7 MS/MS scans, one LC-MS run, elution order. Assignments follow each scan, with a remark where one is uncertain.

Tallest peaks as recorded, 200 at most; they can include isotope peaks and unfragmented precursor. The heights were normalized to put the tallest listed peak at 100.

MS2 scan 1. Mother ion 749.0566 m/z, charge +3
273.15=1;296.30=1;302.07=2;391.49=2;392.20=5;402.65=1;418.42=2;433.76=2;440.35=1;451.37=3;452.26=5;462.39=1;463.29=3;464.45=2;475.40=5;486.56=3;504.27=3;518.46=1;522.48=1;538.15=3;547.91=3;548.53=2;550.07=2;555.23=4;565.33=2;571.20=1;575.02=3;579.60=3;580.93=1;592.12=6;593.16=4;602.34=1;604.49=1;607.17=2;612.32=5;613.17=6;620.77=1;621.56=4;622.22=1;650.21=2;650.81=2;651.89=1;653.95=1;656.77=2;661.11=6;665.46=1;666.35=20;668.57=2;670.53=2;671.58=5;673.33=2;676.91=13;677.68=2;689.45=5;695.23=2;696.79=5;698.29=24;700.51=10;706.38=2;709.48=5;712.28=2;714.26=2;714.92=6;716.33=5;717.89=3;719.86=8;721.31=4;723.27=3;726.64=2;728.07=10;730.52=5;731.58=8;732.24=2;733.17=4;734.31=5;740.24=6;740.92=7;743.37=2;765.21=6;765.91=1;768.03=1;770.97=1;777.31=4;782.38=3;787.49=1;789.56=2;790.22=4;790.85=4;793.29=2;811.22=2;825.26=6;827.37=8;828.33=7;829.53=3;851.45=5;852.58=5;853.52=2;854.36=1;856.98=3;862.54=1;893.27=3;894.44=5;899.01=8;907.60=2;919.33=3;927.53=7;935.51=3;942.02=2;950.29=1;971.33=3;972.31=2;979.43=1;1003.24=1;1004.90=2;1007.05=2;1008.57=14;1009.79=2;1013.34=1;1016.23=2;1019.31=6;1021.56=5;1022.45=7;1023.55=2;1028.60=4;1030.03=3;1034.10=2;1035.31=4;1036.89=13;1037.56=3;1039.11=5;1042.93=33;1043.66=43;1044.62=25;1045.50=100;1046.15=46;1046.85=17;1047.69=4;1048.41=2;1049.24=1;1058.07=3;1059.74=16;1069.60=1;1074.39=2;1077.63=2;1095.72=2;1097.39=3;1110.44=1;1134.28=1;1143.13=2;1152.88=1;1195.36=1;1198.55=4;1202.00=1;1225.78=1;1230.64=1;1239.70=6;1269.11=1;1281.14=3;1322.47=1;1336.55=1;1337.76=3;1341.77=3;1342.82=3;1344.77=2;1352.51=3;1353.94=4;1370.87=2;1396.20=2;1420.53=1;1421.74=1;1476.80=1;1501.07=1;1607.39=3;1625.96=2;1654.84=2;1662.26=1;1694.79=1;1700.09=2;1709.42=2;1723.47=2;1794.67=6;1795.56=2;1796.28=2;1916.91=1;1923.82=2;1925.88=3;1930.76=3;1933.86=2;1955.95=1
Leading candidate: [+304.2071]-SAEGSDRSEEQVSGAK[+304.2071]
Match probability: 99%
Intensity explained: 13%
Precursor neutral mass: 2244.148 Da
What each peak is: 451.37 (y1+), 666.35 (y4+), 1022.45 (y7+), 698.29 (y10++), 827.37 (y13++), 927.53 (y15++), 392.20 (b1+), 463.29 (b2+), 851.45 (b6+), 547.91 (b8++), 612.32 (b9++), 1352.51 (b10+), 676.91 (b10++), 740.92 (b11++), 1023.55 (y7+ M+1)

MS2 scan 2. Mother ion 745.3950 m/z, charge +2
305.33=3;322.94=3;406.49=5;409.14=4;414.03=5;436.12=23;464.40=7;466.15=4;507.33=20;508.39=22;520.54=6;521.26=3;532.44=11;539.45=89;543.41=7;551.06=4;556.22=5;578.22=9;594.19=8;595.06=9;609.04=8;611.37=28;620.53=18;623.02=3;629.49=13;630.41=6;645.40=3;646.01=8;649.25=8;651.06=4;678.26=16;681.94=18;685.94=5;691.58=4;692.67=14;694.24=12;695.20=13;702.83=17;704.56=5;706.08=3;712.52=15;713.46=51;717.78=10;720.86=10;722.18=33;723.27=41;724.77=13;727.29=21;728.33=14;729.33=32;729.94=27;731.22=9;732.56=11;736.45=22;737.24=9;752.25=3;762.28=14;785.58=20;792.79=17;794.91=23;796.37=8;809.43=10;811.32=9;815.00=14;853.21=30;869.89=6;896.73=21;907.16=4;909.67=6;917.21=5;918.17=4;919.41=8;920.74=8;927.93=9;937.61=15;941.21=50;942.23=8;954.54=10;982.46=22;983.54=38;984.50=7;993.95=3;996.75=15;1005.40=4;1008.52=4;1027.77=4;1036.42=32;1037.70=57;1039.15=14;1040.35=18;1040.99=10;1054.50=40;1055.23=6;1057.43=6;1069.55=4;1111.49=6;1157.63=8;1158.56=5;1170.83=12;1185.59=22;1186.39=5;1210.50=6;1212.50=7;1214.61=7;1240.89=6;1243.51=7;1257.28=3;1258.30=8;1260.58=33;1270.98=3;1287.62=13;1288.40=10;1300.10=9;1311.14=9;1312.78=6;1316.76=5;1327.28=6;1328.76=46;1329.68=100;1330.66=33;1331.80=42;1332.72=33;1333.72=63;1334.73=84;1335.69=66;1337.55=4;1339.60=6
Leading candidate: [+304.2071]-MASSS[+27.9949]GEGK[+304.2071]
Match probability: 80%
Other contenders: [+304.2071]-MASS[+27.9949]SGEGK[+304.2071] - 10%
The peaks do not settle the modification site.
Species: Mus musculus
Precursor neutral mass: 1488.775 Da
What each peak is for the leading candidate: 508.39 (y2+), 694.24 (y4+), 809.43 (y5+), 983.54 (y7+), 1054.50 (y8+), 436.12 (b1+), 507.33 (b2+), 594.19 (b3+), 796.37 (b5+), 853.21 (b6+), 982.46 (b7+), 736.45 (precursor-H2O++), 984.50 (y7+ M+1)

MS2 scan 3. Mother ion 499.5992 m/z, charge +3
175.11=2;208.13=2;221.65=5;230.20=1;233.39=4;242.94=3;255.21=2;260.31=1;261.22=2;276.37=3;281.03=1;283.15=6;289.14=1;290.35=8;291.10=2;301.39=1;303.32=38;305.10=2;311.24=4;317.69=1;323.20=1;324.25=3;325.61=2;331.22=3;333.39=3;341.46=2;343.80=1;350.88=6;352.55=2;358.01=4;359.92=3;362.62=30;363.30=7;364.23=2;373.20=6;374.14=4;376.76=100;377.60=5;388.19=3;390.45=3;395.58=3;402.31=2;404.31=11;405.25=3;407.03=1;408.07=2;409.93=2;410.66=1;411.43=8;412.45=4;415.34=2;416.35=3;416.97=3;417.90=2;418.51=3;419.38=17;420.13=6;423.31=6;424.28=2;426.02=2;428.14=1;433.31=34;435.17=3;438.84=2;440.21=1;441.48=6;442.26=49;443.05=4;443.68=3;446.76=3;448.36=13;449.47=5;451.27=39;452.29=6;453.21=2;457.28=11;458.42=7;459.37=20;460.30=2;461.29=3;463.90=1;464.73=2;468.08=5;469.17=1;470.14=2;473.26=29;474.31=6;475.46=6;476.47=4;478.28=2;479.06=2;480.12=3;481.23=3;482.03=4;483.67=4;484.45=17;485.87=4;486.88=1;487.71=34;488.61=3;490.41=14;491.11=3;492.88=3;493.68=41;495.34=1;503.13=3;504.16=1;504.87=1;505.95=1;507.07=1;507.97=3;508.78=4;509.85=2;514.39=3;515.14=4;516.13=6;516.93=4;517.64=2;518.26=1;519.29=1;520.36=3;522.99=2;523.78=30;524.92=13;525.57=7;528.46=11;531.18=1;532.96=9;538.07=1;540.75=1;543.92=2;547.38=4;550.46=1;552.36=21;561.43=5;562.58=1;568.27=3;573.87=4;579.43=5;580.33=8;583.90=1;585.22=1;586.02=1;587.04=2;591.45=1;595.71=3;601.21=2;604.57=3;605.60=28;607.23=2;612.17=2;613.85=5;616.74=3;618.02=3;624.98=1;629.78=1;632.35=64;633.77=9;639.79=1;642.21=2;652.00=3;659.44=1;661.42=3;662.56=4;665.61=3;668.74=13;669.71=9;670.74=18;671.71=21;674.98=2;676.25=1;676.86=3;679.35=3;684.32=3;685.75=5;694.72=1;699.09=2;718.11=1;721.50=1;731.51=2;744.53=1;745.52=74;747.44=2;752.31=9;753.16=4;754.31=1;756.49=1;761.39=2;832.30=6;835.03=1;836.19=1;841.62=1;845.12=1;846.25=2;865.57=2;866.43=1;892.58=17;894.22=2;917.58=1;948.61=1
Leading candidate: [+304.2071]-HYFIEVNS[+27.9949]R
Match probability: 85%
Other contenders: none of these - 15%
Intensity explained: 37%
Precursor neutral mass: 1495.776 Da
What each peak is: 290.35 (y2+), 404.31 (y3+), 632.35 (y5+), 745.52 (y6+), 892.58 (y7+), 528.46 (y8++), 442.26 (b1+), 605.60 (b2+), 303.32 (b2++), 752.31 (b3+), 376.76 (b3++), 433.31 (b4++), 493.68 (precursor-H2O+++), 405.25 (y3+ M+1), 753.16 (b3+ M+1)

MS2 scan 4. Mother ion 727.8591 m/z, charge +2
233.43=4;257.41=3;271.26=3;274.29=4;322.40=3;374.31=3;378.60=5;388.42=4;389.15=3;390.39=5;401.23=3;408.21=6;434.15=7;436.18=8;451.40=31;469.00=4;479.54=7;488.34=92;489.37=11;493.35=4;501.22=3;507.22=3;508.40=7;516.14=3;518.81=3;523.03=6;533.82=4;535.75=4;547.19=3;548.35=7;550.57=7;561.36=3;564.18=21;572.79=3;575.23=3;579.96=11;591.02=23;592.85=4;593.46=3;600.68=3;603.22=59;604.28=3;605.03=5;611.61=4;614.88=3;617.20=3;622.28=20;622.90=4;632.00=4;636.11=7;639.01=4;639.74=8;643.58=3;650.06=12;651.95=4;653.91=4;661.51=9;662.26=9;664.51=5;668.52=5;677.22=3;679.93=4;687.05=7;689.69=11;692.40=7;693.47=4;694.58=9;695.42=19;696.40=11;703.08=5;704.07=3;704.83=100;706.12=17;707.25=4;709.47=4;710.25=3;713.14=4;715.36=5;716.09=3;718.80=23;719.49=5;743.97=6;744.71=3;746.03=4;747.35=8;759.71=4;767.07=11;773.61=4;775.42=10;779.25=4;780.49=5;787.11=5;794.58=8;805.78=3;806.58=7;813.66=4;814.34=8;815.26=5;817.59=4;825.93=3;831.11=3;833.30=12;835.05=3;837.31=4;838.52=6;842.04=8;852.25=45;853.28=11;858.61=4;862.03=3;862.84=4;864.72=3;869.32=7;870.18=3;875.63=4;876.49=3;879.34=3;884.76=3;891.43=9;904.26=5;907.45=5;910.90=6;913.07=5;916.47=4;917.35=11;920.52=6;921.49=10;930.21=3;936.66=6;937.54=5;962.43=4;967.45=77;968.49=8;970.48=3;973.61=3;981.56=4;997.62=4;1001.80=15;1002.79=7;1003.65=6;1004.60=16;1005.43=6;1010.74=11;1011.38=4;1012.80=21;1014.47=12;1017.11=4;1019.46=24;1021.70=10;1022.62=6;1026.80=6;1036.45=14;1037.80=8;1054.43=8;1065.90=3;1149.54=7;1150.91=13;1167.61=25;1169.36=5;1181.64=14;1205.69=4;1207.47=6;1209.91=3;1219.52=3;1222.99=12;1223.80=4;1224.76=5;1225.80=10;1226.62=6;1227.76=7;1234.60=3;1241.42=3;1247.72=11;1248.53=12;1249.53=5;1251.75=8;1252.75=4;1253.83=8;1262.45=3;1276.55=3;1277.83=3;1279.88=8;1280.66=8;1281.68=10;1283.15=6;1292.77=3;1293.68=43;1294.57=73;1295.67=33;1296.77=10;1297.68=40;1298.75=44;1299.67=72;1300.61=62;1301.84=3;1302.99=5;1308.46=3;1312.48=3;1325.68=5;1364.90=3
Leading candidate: [+304.2071]-MGES[+27.9949]DDSILR
Match probability: 90%
Intensity explained: 23%
Precursor neutral mass: 1453.704 Da
What each peak is: 401.23 (y3+), 488.34 (y4+), 603.22 (y5+), 833.30 (y7+), 962.43 (y8+), 1019.46 (y9+), 436.18 (b1+), 493.35 (b2+), 622.28 (b3+), 852.25 (b5+), 967.45 (b6+), 1054.43 (b7+), 1167.61 (b8+), 1036.45 (b7-H2O+), 1149.54 (b8-H2O+), 718.80 (precursor-H2O++), 489.37 (y4+ M+1), 853.28 (b5+ M+1), 968.49 (b6+ M+1)

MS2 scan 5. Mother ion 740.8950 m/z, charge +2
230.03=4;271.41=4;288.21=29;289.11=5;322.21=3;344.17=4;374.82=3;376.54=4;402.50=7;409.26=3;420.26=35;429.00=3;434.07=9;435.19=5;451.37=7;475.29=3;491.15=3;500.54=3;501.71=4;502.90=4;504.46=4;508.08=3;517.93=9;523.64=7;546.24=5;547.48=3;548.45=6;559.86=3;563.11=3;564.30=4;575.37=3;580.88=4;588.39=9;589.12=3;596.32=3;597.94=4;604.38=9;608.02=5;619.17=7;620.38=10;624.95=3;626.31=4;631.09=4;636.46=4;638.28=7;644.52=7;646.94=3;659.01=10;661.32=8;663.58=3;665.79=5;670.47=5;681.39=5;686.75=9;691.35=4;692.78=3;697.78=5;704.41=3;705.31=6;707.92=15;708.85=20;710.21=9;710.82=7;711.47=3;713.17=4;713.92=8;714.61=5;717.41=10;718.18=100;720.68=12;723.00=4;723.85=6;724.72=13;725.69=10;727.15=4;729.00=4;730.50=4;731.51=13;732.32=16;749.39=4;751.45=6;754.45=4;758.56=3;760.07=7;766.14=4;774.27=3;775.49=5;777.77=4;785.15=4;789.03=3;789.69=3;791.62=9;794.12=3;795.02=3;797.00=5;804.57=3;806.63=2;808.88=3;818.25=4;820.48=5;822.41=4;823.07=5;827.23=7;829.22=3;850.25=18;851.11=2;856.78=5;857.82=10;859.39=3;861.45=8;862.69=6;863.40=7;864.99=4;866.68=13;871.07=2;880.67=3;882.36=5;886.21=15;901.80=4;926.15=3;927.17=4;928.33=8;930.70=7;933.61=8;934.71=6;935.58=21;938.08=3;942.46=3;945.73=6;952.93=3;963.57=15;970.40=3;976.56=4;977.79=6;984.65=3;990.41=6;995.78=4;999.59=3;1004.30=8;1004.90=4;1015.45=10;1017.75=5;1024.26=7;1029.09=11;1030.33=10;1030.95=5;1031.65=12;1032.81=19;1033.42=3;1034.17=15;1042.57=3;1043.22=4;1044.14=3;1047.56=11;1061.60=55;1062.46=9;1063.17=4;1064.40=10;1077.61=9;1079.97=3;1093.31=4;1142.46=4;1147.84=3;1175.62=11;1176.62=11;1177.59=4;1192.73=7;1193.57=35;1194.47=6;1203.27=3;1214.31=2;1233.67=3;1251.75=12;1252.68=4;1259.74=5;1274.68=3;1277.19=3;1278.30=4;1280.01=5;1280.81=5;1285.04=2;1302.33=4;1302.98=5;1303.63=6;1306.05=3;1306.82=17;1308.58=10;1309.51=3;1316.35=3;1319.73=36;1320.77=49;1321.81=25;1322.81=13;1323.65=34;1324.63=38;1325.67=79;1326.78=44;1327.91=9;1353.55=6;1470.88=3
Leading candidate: [+304.2071]-DAET[+27.9949]TLTELR
Match probability: 85%
Other contenders: none of these - 15%
Intensity explained: 16%
Species: Mus musculus
Precursor neutral mass: 1479.775 Da
What each peak is: 288.21 (y2+), 861.45 (y7+), 1061.60 (y9+), 420.26 (b1+), 620.38 (b3+), 749.39 (b4+), 850.25 (b5+), 963.57 (b6+), 1064.40 (b7+), 1193.57 (b8+), 1306.82 (b9+), 731.51 (b4-H2O+), 1175.62 (b8-H2O+), 851.11 (b5+ M+1), 1062.46 (y9+ M+1), 1194.47 (b8+ M+1)

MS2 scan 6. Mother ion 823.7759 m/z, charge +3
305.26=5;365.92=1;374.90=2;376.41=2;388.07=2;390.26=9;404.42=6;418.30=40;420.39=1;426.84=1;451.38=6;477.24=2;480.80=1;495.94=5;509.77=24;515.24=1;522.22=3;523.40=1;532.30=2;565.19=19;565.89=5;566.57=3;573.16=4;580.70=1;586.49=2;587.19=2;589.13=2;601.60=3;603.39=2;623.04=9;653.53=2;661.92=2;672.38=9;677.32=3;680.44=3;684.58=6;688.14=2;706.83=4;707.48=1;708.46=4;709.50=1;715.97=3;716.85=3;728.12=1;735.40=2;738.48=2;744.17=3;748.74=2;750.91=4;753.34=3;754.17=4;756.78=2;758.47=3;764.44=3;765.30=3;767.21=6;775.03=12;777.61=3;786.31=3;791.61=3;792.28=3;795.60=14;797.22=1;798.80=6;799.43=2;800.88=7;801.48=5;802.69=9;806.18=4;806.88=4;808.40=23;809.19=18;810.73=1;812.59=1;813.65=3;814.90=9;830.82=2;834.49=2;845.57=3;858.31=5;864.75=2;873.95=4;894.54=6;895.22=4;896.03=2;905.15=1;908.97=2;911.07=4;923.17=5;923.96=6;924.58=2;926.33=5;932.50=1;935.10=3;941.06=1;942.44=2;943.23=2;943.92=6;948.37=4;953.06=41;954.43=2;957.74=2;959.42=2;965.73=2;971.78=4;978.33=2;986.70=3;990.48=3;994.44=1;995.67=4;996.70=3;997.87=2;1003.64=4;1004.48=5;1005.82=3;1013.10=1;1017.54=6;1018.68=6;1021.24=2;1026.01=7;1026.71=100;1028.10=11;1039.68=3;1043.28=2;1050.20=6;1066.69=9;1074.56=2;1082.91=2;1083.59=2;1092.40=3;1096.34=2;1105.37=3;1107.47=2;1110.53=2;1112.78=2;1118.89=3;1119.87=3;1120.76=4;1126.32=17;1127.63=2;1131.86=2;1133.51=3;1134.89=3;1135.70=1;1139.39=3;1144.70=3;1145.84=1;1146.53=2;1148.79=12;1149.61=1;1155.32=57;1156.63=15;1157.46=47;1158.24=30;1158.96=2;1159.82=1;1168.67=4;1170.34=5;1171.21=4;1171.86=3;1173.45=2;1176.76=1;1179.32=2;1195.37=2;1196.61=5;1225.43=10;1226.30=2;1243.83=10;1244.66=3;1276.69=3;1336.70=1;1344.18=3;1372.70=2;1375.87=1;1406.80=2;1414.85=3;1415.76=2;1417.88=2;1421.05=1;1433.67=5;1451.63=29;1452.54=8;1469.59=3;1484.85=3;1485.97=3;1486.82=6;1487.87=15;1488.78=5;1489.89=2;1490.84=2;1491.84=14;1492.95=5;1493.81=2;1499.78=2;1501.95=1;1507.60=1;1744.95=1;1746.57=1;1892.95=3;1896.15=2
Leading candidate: [+304.2071]-LPAK[+304.2071]PEVSS[+27.9949]DEDVQYR
Match probability: 85%
Other contenders: none of these - 15%
Intensity explained: 30%
Species: Mus musculus
Precursor neutral mass: 2468.306 Da
What each peak is: 565.19 (y4+), 1126.32 (y9+), 1225.43 (y10+), 1451.63 (y12+), 942.44 (y13++), 1026.71 (y15++), 418.30 (b1+), 509.77 (b4++), 623.04 (b6++), 672.38 (b7++), 953.06 (b12++), 1066.69 (b14++), 390.26 (a1+), 1226.30 (y10+ M+1), 1452.54 (y12+ M+1)

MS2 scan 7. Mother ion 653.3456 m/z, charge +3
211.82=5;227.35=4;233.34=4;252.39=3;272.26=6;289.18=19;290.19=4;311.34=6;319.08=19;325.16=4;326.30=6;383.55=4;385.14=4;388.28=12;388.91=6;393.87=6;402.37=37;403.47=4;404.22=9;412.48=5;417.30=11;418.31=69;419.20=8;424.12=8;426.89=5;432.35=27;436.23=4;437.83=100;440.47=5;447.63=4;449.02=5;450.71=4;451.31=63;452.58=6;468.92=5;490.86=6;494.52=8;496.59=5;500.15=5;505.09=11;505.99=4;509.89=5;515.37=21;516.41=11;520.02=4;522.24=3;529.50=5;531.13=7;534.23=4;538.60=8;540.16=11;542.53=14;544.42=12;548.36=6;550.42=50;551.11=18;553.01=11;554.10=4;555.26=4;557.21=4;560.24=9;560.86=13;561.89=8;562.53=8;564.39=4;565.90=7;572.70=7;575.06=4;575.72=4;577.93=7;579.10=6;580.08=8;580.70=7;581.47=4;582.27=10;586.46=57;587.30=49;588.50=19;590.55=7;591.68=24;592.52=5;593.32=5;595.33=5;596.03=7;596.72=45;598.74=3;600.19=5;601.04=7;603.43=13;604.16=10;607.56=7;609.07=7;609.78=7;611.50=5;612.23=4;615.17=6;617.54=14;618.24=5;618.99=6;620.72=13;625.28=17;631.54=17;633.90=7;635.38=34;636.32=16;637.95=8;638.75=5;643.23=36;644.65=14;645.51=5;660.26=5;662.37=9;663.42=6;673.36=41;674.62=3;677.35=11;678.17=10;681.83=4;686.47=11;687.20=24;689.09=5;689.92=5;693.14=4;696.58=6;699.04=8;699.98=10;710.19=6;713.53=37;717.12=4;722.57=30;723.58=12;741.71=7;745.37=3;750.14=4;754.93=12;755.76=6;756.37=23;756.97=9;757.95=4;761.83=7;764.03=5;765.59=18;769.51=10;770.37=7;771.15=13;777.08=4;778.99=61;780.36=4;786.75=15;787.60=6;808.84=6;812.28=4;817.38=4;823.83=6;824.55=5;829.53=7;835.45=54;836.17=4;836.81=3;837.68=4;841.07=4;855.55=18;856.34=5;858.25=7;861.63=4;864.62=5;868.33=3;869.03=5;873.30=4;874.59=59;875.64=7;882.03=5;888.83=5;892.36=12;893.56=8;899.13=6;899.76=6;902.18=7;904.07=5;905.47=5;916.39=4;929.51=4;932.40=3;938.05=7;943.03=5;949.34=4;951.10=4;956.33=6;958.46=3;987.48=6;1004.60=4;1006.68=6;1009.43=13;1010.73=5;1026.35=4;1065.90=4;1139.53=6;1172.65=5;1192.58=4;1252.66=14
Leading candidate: [+304.2071]-LPC[+47.9847]VEDYLSAILNR
Match probability: 80%
Other contenders: none of these - 20%
Precursor neutral mass: 1957.015 Da
What each peak is: 289.18 (y2+), 402.37 (y3+), 586.46 (y5+), 673.36 (y6+), 771.15 (y13++), 418.31 (b1+), 1009.43 (b6+), 1172.65 (b7+), 643.23 (b8++), 687.20 (b9++), 778.99 (b11++), 835.45 (b12++), 769.51 (y7-NH3+), 515.37 (y4+ or b2+), 713.53 (b10-H2O++ or y12-H2O++), 722.57 (b10++ or y12++), 403.47 (y3+ M+1), 419.20 (b1+ M+1)

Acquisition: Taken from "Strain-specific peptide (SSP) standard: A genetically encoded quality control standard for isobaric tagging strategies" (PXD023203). Sample: Mus musculus. The protein sample was treated with trypsin for digestion. Measured on Orbitrap Eclipse (CID). MS2 resolution: low (0.5 m/z tolerance).